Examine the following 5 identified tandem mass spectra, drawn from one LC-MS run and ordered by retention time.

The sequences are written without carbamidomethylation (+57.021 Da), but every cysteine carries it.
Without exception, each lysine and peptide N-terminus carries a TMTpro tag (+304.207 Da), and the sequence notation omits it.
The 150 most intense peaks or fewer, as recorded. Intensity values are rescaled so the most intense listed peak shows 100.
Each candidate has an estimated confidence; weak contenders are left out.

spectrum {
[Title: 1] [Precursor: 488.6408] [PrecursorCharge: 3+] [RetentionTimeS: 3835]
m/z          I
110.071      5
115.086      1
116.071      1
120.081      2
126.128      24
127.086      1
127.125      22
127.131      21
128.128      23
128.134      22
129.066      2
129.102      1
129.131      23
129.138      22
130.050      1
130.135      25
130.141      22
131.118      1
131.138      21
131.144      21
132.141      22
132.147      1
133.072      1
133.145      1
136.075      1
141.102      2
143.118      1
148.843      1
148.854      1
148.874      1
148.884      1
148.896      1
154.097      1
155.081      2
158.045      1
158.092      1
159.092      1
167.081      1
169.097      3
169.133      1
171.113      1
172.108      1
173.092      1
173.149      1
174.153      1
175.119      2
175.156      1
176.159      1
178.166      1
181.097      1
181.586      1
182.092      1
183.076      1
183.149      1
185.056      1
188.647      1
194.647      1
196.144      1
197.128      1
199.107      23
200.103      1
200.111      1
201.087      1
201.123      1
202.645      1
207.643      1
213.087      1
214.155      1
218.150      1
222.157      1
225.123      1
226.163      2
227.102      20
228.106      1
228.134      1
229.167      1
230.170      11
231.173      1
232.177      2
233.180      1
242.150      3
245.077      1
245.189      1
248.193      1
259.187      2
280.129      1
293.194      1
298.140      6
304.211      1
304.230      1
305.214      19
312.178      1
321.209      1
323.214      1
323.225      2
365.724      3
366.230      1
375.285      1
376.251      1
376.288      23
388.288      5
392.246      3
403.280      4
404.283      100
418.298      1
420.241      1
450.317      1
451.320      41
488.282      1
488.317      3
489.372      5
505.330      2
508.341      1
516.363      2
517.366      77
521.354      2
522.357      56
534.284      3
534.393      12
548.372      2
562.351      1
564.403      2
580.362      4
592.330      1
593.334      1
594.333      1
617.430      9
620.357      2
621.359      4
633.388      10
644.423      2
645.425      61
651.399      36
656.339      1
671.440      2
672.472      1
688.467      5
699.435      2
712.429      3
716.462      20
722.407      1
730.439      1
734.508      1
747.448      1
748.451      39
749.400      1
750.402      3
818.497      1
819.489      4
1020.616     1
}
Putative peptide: VIQAPEAK (confident)
PTMs: only the fixed ones; Theoretical neutral mass: 1462.9005 Da; Precursor mass error: +0.1 ppm; Bond coverage: 7 of 7; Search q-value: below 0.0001; Observed mass: 1462.901 Da
Labelled peaks: [(126.128, "reporter"), (127.125, "reporter"), (127.131, "reporter"), (128.128, "reporter"), (128.134, "reporter"), (129.131, "reporter"), (129.138, "reporter"), (130.135, "reporter"), (130.141, "reporter"), (131.138, "reporter"), (131.144, "reporter"), (132.141, "reporter"), (132.147, "reporter"), (133.145, "reporter"), (141.102, "internal-AP-CO"), (169.097, "internal-AP"), (172.108, "internal-QA-CO"), (173.092, "internal-EA-CO"), (183.076, "internal-EA-H2O"), (199.107, "internal-PE-CO"), (200.103, "internal-QA"), (200.111, "internal-PE-CO+i"), (201.087, "internal-EA"), (214.155, "internal-IQ-CO"), (226.163, "y(1)^2"), (227.102, "internal-PE"), (228.106, "internal-PE+i"), (242.150, "internal-IQ"), (280.129, "internal-APE-H2O"), (298.140, "internal-APE"), (305.214, "whole tag"), (365.724, "y(4)-H2O^2"), (376.288, "a(1)"), (404.283, "b(1)"), (451.320, "y(1)"), (505.330, "y(2)-NH3"), (517.366, "b(2)"), (522.357, "y(2)"), (617.430, "a(3)"), (633.388, "y(3)-H2O"), (645.425, "b(3)"), (651.399, "y(3)"), (688.467, "a(4)"), (699.435, "b(4)-NH3"), (716.462, "b(4)"), (730.439, "y(4)-H2O"), (748.451, "y(4)"), (819.489, "y(5)")]

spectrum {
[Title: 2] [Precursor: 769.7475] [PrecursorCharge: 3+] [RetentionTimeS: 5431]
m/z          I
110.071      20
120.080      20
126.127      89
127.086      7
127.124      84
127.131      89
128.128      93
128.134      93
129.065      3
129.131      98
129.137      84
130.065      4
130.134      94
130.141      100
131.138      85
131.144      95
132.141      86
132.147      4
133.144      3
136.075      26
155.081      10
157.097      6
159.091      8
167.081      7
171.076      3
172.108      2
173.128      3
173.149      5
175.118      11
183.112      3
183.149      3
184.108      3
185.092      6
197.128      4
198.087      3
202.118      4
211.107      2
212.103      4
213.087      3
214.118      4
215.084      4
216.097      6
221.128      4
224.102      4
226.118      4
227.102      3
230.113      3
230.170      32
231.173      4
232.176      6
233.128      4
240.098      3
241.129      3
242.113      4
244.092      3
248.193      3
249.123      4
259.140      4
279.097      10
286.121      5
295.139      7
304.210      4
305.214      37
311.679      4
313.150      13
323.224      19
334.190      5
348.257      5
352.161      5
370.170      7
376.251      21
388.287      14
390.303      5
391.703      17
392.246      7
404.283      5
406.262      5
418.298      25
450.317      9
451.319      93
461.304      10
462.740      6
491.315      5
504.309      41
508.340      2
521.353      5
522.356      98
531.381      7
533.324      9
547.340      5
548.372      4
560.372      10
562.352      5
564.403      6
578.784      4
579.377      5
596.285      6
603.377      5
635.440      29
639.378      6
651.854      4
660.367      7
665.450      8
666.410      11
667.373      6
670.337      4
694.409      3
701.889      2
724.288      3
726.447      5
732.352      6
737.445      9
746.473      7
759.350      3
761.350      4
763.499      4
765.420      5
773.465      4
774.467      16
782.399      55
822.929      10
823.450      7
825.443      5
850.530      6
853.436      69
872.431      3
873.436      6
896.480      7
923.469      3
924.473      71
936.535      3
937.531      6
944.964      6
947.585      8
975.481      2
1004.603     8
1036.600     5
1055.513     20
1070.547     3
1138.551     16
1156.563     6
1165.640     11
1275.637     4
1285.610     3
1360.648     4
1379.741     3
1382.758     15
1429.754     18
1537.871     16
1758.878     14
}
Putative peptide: AQYDAAMTFGPSQIAK (confident)
PTMs: only the fixed ones; Theoretical neutral mass: 2306.2226 Da; Precursor mass error: -0.8 ppm; Bond coverage: 15 of 15; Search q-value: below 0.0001; Observed mass: 2306.221 Da
Labelled peaks: [(120.080, "imm(F)"), (126.127, "reporter"), (127.086, "internal-GP-CO"), (127.124, "reporter"), (127.131, "reporter"), (128.128, "reporter"), (128.134, "reporter"), (129.131, "reporter"), (129.137, "reporter"), (130.134, "reporter"), (130.141, "reporter"), (131.138, "reporter"), (131.144, "reporter"), (132.141, "reporter"), (132.147, "reporter"), (133.144, "reporter"), (136.075, "imm(Y)"), (155.081, "internal-GP"), (157.097, "internal-PS-CO"), (167.081, "internal-PS-H2O"), (185.092, "internal-PS"), (198.087, "internal-SQ-H2O"), (216.097, "internal-SQ"), (221.128, "internal-TF-CO"), (224.102, "internal-GPS-H2O"), (242.113, "internal-GPS"), (249.123, "internal-TF"), (279.097, "internal-YD"), (295.139, "internal-PSQ-H2O"), (305.214, "whole tag"), (313.150, "internal-PSQ"), (348.257, "a(1)"), (370.170, "internal-GPSQ"), (376.251, "b(1)"), (451.319, "y(1)"), (504.309, "b(2)"), (522.356, "y(2)"), (635.440, "y(3)"), (639.378, "a(3)"), (667.373, "b(3)"), (746.473, "y(4)-NH3"), (763.499, "y(4)"), (782.399, "b(4)"), (825.443, "a(5)"), (850.530, "y(5)"), (853.436, "b(5)"), (896.480, "a(6)"), (924.473, "b(6)"), (947.585, "y(6)"), (1004.603, "y(7)"), (1055.513, "b(7)"), (1138.551, "b(8)-H2O"), (1156.563, "b(8)"), (1285.610, "b(9)-H2O"), (1360.648, "b(10)")]
Likely co-fragmented peptide: ILQDYVEHQVDDEM[+15.9949]M[+15.9949]SAASQK [z=4] - b(2) 531.381, y(2) 579.377, y(3) 666.410, y(4) 737.445, b(4) 774.467, b(5) 937.531, b(6) 1036.600, b(7) 1165.640

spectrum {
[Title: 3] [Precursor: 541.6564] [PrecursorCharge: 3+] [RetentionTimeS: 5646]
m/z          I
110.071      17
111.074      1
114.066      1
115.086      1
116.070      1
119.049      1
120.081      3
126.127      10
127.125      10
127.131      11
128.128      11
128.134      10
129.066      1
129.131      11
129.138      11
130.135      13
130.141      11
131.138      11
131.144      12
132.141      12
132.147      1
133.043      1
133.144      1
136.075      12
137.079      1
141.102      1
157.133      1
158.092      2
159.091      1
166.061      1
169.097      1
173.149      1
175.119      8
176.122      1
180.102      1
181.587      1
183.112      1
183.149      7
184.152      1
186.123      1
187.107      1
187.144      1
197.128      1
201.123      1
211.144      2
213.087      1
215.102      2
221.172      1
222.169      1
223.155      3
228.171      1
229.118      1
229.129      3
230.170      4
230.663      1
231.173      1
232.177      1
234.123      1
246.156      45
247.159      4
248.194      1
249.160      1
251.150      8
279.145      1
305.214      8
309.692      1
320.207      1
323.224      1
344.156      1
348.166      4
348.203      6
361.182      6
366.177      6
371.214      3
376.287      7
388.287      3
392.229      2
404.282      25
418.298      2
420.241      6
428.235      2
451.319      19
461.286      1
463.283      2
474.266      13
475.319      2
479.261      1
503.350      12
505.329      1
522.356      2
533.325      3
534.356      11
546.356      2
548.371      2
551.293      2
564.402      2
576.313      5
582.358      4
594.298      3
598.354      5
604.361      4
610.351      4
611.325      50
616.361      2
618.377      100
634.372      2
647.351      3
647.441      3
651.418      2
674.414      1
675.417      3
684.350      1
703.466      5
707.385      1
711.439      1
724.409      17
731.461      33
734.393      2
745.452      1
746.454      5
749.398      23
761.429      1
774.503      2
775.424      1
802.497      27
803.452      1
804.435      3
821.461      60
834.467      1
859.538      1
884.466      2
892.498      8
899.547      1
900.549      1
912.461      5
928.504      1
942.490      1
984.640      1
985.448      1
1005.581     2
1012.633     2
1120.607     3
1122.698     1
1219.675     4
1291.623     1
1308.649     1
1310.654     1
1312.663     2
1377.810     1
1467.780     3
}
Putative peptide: VVDLAPLHLDAR (confident)
PTMs: only the fixed ones; Theoretical neutral mass: 1621.9476 Da; Precursor mass error: -0.2 ppm; Bond coverage: 11 of 11; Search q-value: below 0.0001; Observed mass: 1621.947 Da
Labelled peaks: [(110.071, "imm(H)"), (111.074, "imm(H)+i"), (126.127, "reporter"), (127.125, "reporter"), (127.131, "reporter"), (128.128, "reporter"), (128.134, "reporter"), (129.131, "reporter"), (129.138, "reporter"), (130.135, "reporter"), (130.141, "reporter"), (131.138, "reporter"), (131.144, "reporter"), (132.141, "reporter"), (132.147, "reporter"), (133.144, "reporter"), (141.102, "internal-AP-CO"), (158.092, "y(1)-NH3"), (169.097, "internal-AP"), (175.119, "y(1)"), (176.122, "y(1)+i"), (183.149, "internal-PL-CO"), (184.152, "internal-PL-CO+i"), (187.107, "internal-VD-CO"), (201.123, "internal-DL-CO"), (211.144, "internal-PL"), (215.102, "internal-VD"), (223.155, "internal-LH-CO"), (229.118, "internal-DL"), (229.129, "y(2)-NH3"), (246.156, "y(2)"), (247.159, "y(2)+i"), (251.150, "internal-LH"), (305.214, "whole tag"), (344.156, "y(3)-NH3"), (348.203, "internal-PLH"), (361.182, "y(3)"), (366.177, "internal-HLD"), (376.287, "a(1)"), (404.282, "b(1)"), (461.286, "internal-PLHL"), (474.266, "y(4)"), (479.261, "internal-LHLD"), (503.350, "b(2)"), (576.313, "internal-PLHLD"), (594.298, "y(5)-NH3"), (611.325, "y(5)"), (618.377, "b(3)"), (647.351, "internal-PLHLDA"), (703.466, "a(4)"), (707.385, "y(6)-NH3"), (724.409, "y(6)"), (731.461, "b(4)"), (774.503, "a(5)"), (802.497, "b(5)"), (803.452, "y(7)-H2O"), (804.435, "y(7)-NH3"), (821.461, "y(7)"), (892.498, "y(8)"), (899.547, "b(6)"), (900.549, "b(6)+i"), (984.640, "a(7)"), (1005.581, "y(9)"), (1012.633, "b(7)"), (1120.607, "y(10)"), (1219.675, "y(11)"), (1377.810, "b(10)")]

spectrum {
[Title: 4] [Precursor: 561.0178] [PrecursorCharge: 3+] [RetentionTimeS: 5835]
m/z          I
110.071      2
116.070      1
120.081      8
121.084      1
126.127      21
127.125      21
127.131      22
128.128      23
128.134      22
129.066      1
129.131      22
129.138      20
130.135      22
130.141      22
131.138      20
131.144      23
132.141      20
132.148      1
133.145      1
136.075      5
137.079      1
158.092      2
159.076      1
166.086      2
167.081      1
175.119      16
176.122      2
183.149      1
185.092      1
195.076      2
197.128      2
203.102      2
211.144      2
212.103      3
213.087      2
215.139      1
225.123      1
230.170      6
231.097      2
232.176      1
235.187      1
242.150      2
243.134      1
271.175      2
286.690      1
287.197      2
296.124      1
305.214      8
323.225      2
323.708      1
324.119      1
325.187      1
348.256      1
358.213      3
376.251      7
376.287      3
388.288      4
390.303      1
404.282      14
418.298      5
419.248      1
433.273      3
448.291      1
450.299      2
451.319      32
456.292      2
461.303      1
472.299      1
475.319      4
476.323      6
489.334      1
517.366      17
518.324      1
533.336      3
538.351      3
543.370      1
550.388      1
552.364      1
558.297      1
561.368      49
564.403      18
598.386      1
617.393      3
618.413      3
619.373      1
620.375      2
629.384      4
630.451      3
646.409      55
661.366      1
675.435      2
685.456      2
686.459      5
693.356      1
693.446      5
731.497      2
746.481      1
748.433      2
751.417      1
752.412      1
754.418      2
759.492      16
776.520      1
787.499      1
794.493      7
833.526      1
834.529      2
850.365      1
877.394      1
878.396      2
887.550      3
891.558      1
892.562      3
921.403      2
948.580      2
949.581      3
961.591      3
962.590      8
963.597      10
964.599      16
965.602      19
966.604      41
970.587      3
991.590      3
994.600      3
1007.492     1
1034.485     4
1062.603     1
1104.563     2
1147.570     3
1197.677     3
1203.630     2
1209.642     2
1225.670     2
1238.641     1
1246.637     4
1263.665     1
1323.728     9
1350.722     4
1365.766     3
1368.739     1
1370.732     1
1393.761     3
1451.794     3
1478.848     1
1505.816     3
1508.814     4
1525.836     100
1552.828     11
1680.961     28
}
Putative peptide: VLELQTELK (confident)
PTMs: only the fixed ones; Theoretical neutral mass: 1680.0319 Da; Precursor mass error: -0.2 ppm; Bond coverage: 8 of 8; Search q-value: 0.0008; Observed mass: 1680.032 Da
Labelled peaks: [(126.127, "reporter"), (127.125, "reporter"), (127.131, "reporter"), (128.128, "reporter"), (128.134, "reporter"), (129.131, "reporter"), (129.138, "reporter"), (130.135, "reporter"), (130.141, "reporter"), (131.138, "reporter"), (131.144, "reporter"), (132.141, "reporter"), (132.148, "reporter"), (133.145, "reporter"), (305.214, "whole tag"), (376.287, "a(1)"), (404.282, "b(1)"), (451.319, "y(1)"), (517.366, "b(2)"), (518.324, "y(6)^2"), (564.403, "y(2)"), (618.413, "a(3)"), (646.409, "b(3)"), (675.435, "y(3)-H2O"), (693.446, "y(3)"), (731.497, "a(4)"), (759.492, "b(4)"), (794.493, "y(4)"), (887.550, "b(5)"), (970.587, "b(6)-H2O")]

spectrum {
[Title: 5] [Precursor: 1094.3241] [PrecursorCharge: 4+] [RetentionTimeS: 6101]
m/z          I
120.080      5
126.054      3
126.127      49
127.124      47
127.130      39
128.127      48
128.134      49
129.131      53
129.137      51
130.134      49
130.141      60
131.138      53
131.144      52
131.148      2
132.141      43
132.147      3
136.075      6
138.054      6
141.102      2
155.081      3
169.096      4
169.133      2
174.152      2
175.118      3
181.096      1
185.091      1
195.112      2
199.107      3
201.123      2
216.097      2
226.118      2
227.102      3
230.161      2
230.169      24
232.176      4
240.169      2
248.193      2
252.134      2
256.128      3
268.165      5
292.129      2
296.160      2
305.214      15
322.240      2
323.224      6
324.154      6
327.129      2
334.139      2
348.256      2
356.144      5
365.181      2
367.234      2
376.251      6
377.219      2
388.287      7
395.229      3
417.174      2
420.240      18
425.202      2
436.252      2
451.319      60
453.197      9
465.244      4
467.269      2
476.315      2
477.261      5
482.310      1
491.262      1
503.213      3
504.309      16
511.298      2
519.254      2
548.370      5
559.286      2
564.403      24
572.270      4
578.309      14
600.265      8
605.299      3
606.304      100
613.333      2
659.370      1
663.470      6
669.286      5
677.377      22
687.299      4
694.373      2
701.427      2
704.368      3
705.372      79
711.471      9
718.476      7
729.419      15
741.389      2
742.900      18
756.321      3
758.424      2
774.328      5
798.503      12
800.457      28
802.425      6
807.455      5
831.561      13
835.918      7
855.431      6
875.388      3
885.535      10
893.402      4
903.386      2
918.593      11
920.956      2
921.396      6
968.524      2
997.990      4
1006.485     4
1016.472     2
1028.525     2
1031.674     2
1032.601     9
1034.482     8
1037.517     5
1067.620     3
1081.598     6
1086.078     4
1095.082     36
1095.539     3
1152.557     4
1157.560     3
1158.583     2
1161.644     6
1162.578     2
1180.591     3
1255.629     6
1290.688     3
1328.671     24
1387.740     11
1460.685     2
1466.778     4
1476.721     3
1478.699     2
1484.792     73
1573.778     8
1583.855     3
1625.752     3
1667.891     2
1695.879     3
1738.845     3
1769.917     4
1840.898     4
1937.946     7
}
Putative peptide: AQPGAAPGLYQQSAEGSSGQSTATNSQSYTIISPAVLK (probable)
PTMs: only the fixed ones; Theoretical neutral mass: 4373.2636 Da; Precursor mass error: +0.8 ppm; Bond coverage: 11 of 37; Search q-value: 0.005; Observed mass: 4373.267 Da
Labelled peaks: [(126.127, "reporter"), (127.124, "reporter"), (127.130, "reporter"), (128.127, "reporter"), (128.134, "reporter"), (129.131, "reporter"), (129.137, "reporter"), (130.134, "reporter"), (130.141, "reporter"), (131.138, "reporter"), (131.144, "reporter"), (131.148, "reporter"), (132.141, "reporter"), (132.147, "reporter"), (136.075, "imm(Y)"), (226.118, "internal-PGA"), (256.128, "internal-SPA"), (268.165, "internal-PGL"), (305.214, "whole tag"), (348.256, "a(1)"), (376.251, "b(1)"), (417.174, "internal-NSQS"), (451.319, "y(1)"), (476.315, "a(2)"), (504.309, "b(2)"), (559.286, "internal-PGLYQ"), (564.403, "y(2)"), (663.470, "y(3)"), (701.427, "a(5)"), (729.419, "b(5)"), (800.457, "b(6)"), (831.561, "y(5)"), (918.593, "y(6)"), (1031.674, "y(7)"), (1067.620, "b(9)")]

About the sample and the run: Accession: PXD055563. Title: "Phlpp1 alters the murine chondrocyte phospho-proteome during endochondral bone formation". Source species: Mus musculus. The sample: material: chondrocytes; extract: total protein (unenriched); fraction: 09. Proteins were digested with trypsin. The mass spectrometer used for acquisition was Orbitrap Fusion Lumos.